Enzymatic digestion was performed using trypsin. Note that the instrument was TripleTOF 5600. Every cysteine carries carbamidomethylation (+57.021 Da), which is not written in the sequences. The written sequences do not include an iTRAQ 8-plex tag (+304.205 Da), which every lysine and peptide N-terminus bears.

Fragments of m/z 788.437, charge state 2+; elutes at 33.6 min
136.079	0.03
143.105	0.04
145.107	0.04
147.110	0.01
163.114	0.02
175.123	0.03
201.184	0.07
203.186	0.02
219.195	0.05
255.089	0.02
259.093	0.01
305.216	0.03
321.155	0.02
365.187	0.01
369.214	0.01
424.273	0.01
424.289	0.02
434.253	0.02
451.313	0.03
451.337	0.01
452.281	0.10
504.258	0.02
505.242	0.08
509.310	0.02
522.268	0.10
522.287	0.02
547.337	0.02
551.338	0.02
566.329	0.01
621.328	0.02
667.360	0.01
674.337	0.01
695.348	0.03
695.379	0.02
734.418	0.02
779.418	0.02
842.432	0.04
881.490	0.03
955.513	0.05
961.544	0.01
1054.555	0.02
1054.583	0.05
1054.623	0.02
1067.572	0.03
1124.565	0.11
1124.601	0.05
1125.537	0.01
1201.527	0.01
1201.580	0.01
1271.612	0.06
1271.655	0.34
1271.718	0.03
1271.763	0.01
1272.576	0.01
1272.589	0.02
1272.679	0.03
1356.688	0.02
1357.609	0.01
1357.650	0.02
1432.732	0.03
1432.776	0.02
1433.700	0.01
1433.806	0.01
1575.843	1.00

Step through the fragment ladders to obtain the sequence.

The precursor has m/z 788.437 and charge 2+, which gives a neutral mass of 1574.859 Da.

y-ion ladder, read starting at the C-terminus, from H2O plus a proton (19.018):
y? 522.268: +503.250 = residues left unassigned
y? 621.328: +99.060 = V
y? 734.418: +113.090 = L/I
y? 881.490: +147.072 = F
y? 1067.572: +186.082 = a mass that would fit W, or A + D, or E + G, or S + V
Beyond the last y ion, up to the whole peptide (MH+): 508.29 = a mass that would fit F + G, after taking off the terminal +304.21

The b ions, taken from the N-terminus, build up from a proton (1.007):
b1 452.281: +451.274 = F with the terminal +304.21
b2 509.310: +57.029 = G
b3 566.329: +57.019 = G
b4 695.379: +129.050 = E
b5 842.432: +147.053 = F
b6 955.513: +113.081 = L/I
b7 1054.583: +99.070 = V
From: last b ion; to: whole peptide (MH+ - H2O); difference: 503.27 = residues left unassigned

From these steps alone: FGGEFLV<gap 503.250>. Any L could be I.

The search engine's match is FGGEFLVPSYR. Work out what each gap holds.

The gap of 503.250 is PSYR, calculated 503.249.
Calculated mass 1574.840 Da; observed 1574.859 Da.

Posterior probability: 99%
Fragment ions: precursor+ at 1575.843, y10+ at 1124.565, y4+ at 522.268, b1+ at 452.281, y4-NH3+ at 505.242, b6+ at 955.513, b7+ at 1054.583, b5+ at 842.432, y7+ at 881.490, y9+ at 1067.572, a1+ at 424.289, y5+ at 621.328, y2-NH3+ at 321.155, precursor-H2O++ at 779.418, b4+ at 695.379, b2+ at 509.310, y4-H2O+ at 504.258, y6+ at 734.418, b3+ at 566.329